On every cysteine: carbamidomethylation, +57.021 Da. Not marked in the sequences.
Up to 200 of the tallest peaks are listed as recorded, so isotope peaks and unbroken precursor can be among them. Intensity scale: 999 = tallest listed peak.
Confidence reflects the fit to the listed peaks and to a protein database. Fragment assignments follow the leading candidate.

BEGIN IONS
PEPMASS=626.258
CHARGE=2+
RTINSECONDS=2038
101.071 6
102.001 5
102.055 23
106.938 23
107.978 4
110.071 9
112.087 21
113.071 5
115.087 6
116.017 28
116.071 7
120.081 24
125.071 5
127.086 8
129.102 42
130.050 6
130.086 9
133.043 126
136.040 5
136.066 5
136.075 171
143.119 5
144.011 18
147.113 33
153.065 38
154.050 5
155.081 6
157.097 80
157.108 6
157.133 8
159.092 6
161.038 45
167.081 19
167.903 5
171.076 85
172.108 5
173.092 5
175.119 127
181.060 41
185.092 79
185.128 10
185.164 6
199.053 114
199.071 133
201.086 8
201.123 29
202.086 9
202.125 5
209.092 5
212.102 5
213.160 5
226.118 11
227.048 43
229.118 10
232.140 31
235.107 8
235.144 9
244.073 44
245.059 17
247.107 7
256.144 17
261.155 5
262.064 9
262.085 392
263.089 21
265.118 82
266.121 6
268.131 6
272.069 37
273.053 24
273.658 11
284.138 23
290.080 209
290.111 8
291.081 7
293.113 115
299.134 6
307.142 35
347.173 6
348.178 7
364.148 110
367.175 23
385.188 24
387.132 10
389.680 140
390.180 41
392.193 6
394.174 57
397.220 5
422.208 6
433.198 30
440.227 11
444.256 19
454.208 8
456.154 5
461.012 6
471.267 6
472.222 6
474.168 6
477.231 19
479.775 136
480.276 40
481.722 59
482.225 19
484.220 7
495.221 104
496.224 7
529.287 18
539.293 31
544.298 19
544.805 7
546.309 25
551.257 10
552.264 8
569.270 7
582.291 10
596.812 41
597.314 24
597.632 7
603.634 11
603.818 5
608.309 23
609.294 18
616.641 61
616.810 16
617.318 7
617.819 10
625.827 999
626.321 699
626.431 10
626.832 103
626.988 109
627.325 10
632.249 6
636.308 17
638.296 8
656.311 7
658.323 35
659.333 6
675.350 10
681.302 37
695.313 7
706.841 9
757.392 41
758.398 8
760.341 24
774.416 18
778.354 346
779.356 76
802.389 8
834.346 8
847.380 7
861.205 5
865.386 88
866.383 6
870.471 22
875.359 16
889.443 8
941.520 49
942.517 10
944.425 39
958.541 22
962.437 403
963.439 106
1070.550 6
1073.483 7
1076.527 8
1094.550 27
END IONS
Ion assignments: {"102.055": "imm. E", "129.102": "y1-H2O", "130.086": "y1-NH3", "133.043": "a1", "147.113": "y1", "157.097": "int. PS-CO", "159.092": "imm. W", "167.081": "int. PS-H2O", "185.092": "int. PS", "256.144": "int. PW-CO", "262.085": "a2", "263.089": "a2 iso1", "272.069": "b2-H2O", "284.138": "int. PW", "290.080": "b2", "291.081": "b2 iso1", "307.142": "y2", "367.175": "int. PWT-H2O", "385.188": "int. PWT", "387.132": "b3", "389.680": "y6²⁺", "390.180": "y6²⁺ iso1", "394.174": "y3", "433.198": "y7²⁺", "456.154": "b4-H2O", "474.168": "b4", "481.722": "y8²⁺", "482.225": "y8²⁺ iso1", "495.221": "y4", "496.224": "y4 iso1", "569.270": "int. PSPWT", "632.249": "int. PWTSC", "681.302": "y5", "760.341": "y6-H2O", "778.354": "y6", "779.356": "y6 iso1", "847.380": "y7-H2O", "865.386": "y7", "866.383": "y7 iso1", "944.425": "y8-H2O", "962.437": "y8", "963.439": "y8 iso1"}
Proposed sequence: CEPSPWTSCK 99%
Modified residues: only the fixed ones | Matched intensity: 38% | Bond coverage: 8 of 9 | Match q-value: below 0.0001 | Source protein: Keratin, type I cytoskeletal 39 (KRT39, Q6A163) | Observed mass: 1250.501 Da | Order not shown by the fragments: C1-E2

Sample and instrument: Sample from Homo sapiens. Conditions of this sample: material: tumor tissue; clinical group: adamantinomatous craniopharyngioma. The digesting enzyme was trypsin. Spectra from Q Exactive Plus, fragmentation method HCD.